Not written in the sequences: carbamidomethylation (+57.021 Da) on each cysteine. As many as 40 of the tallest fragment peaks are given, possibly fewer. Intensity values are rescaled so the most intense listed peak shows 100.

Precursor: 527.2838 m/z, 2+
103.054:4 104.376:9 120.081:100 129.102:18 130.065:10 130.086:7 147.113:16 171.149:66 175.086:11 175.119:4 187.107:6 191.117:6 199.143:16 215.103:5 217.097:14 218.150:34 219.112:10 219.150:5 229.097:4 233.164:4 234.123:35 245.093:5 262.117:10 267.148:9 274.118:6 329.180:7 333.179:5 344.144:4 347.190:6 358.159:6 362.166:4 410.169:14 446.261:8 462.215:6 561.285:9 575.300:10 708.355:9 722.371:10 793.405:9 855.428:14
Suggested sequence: VVFFDVEAK (confidence 0.99)
Modified residues: none
Elemental formula: C51H76N10O14
Monoisotopic mass: 1052.5542 Da
Precursor mass error: -1.1 ppm
Explained intensity: 64%
From protein: 2-oxoglutarate reductase (serA, A0ABR4RI45)
Location: 168-176
Taxon: Bordetella bronchiseptica
Peak annotations:
ion	m/z
imm. F	120.081
y1-18	129.102
y1-17	130.086
y1	147.113
a2	171.149
int DV-28	187.107
b2	199.143
int DV	215.103
y2	218.150
y2 iso1	219.150
y3-18	329.180
int DVE	344.144
y3	347.190
int FFD	410.169
y4	446.261
y5	561.285
y6	708.355
y7	855.428
Probably co-isolated: NFAFLEDAK (2+), giving b2 262.117, y3 333.179, y5 575.300, y6 722.371, y7 793.405

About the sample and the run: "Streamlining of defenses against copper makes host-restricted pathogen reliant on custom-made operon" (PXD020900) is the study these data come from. The origin of the sample is Bordetella bronchiseptica. The enzyme used for digestion was trypsin. What were the spectra measured on? Q Exactive.